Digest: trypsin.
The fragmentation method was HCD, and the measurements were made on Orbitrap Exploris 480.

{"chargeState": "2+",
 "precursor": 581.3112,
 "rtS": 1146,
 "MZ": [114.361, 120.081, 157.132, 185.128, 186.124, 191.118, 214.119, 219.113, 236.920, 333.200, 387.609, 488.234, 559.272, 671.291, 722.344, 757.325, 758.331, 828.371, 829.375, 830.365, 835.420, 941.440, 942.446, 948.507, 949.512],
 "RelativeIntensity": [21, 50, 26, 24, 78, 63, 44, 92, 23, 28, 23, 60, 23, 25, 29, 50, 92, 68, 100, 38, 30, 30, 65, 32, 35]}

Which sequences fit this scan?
{"NVILYAPEDK": 0.99}

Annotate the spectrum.
488.234 y(4)+, 559.272 y(5)+, 722.344 y(6)+, 835.420 y(7)+, 948.507 y(8)+, 214.119 b(2)+, 186.124 a(2)+, 949.512 y(8)+ isotope

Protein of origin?
ATP phosphoribosyltransferase regulatory subunit (hisZ, A0A4V1GM46), residues 336 to 345.